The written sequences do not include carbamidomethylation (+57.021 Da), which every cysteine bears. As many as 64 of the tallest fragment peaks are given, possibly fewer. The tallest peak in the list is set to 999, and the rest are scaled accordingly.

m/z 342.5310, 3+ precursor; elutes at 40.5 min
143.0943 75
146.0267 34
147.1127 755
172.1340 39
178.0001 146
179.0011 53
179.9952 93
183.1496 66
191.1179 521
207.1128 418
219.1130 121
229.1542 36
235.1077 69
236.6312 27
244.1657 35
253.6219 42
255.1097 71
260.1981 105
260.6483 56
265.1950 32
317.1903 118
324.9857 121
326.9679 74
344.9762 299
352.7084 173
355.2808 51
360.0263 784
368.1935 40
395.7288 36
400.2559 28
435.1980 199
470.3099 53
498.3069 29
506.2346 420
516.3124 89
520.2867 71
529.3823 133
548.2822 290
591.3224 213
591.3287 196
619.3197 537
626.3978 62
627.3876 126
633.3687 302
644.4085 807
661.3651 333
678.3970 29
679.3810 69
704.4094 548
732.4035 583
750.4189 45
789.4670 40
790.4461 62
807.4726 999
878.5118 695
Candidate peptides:
1. FAYDRLIK: very strong
Modified residues: none
Elemental formula: C49H76N12O12
Theoretical neutral mass: 1024.5706 Da
Error: +0.6 ppm
Species: Homo sapiens
Neutral mass: 1024.571 Da
Fragment matches:
143.0943 75 none
146.0267 34 none
147.1127 755 y1
172.1340 39 none
178.0001 146 none
179.0011 53 none
179.9952 93 none
183.1496 66 none
191.1179 521 a2
207.1128 418 none
219.1130 121 b2
229.1542 36 none
235.1077 69 none
236.6312 27 none
244.1657 35 none
253.6219 42 none
255.1097 71 none
260.1981 105 y2
260.6483 56 none
265.1950 32 y4^2
317.1903 118 none
324.9857 121 none
326.9679 74 none
344.9762 299 none
352.7084 173 none
355.2808 51 none
360.0263 784 none
368.1935 40 none
395.7288 36 y6-17^2
400.2559 28 none
435.1980 199 internal YDR
470.3099 53 none
498.3069 29 internal DRLI
506.2346 420 internal AYDR
516.3124 89 none
520.2867 71 none
529.3823 133 y4
548.2822 290 internal YDRL
591.3224 213 none
591.3287 196 none
619.3197 537 none
626.3978 62 y5-18
627.3876 126 y5-17
633.3687 302 none
644.4085 807 y5
661.3651 333 none
678.3970 29 none
679.3810 69 none
704.4094 548 none
732.4035 583 none
750.4189 45 none
789.4670 40 y6-18
790.4461 62 y6-17
807.4726 999 y6
878.5118 695 y7

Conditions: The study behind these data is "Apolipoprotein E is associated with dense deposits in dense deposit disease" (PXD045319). Sample origin: Homo sapiens. Conditions of this sample: material: laser-microdissected glomeruli (FFPE kidney biopsy); clinical group: C3 glomerulonephritis. enzyme=trypsin.